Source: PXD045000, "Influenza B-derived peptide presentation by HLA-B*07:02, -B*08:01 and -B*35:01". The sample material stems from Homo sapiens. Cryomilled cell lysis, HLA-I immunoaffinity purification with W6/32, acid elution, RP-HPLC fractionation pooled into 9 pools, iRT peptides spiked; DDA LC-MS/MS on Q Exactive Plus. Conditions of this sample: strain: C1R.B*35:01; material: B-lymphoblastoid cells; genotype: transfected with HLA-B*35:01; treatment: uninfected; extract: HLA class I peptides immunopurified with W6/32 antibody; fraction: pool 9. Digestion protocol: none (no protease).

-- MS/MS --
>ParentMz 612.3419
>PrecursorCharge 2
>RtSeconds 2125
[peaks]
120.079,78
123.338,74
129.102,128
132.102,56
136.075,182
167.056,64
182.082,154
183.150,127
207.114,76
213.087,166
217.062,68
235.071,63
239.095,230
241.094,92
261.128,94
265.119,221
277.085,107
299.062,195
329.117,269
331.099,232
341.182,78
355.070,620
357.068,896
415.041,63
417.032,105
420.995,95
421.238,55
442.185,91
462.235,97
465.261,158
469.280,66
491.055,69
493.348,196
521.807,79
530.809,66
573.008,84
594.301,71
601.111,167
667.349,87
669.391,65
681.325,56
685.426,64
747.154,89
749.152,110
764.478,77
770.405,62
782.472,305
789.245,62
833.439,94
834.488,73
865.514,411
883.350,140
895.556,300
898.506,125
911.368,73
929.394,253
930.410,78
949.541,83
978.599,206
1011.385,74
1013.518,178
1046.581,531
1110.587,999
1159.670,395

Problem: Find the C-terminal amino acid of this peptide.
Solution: Tyrosine (Y)

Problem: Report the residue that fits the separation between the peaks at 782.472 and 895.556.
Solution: Peak-to-peak difference 113.084; matches leucine or isoleucine (L/I), residue mass 113.084.

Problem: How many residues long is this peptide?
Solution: It has 10 residues.

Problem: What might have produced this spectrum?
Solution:
* LPDKKSIIM[Oxidation]Y (0.99)

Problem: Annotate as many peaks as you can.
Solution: immonium Y 136.075, y1 182.082, a2 183.150, y2-CH4SO 265.119, y2 329.117, int(PDK) 341.182, int(PDKK) 469.280, b9^2+ 521.807, b6 669.391, b7-H2O 764.478, y6 770.405, b7 782.472, b8 895.556, y7 898.506, b9-CH4SO 978.599, y8 1013.518, y9-CH4SO 1046.581, y9 1110.587